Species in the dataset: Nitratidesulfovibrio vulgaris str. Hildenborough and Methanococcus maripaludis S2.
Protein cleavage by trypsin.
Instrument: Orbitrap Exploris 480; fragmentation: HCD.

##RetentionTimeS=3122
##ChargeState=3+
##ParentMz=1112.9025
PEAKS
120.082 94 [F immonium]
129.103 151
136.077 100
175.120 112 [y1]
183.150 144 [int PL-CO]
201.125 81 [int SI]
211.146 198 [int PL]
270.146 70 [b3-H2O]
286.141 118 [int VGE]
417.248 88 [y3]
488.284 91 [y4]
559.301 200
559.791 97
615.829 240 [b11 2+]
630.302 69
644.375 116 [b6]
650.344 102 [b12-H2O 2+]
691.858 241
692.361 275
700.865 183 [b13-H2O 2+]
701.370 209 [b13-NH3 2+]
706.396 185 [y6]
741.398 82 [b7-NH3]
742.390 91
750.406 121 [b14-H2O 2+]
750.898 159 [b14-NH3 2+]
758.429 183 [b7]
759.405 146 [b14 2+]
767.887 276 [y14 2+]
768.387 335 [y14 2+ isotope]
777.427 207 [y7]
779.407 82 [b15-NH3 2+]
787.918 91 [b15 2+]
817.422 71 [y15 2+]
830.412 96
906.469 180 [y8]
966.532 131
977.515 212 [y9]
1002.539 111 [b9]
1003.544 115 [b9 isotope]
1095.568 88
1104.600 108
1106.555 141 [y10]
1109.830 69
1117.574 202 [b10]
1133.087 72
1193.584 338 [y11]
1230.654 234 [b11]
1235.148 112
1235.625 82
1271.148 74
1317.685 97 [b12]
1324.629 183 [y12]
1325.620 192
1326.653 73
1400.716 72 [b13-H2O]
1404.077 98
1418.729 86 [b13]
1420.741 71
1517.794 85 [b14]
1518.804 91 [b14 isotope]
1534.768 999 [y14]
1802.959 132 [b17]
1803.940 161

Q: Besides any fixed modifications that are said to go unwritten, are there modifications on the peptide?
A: No, there is none to report.

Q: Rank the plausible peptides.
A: {"SSITVRNPFDLSTVGEVPLMSEAEAFAALER": "99%"}

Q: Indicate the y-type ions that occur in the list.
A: y1, y3, y4, y6, y7, y8, y9, y10, y11, y12, y14 and y15.

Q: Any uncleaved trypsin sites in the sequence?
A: 1 found, after R6.